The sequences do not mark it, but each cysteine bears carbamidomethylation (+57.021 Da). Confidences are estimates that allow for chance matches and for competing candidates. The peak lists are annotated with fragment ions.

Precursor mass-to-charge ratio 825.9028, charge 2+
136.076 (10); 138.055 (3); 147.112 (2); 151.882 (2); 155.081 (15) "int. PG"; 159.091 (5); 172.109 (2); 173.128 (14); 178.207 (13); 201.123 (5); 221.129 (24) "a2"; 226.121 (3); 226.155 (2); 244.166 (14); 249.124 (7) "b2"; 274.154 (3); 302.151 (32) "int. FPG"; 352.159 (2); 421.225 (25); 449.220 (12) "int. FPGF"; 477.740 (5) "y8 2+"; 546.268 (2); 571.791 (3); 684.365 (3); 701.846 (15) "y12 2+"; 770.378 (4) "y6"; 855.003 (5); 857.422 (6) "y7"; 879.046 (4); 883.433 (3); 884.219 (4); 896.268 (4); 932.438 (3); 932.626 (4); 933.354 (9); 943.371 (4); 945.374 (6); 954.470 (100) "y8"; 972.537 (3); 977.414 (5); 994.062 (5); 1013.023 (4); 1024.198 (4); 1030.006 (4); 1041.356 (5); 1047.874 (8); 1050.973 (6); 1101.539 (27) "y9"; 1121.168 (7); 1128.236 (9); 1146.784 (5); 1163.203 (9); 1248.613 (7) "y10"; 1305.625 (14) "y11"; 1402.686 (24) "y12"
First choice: TFPGFFPSTFREFA (confidence 99%)
Matched intensity: 56%
Bond coverage: 7 of 13
Residues the ladder does not order: T1-F2, T9-A14

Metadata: The biological material was derived from Macaca mulatta. Sample details: material: depleted plasma; health: cortical injury of primary motor cortex; time: 14 days after injury (before second infusion). The proteins had been digested by trypsin. Spectra were recorded on Orbitrap Fusion Lumos using HCD fragmentation.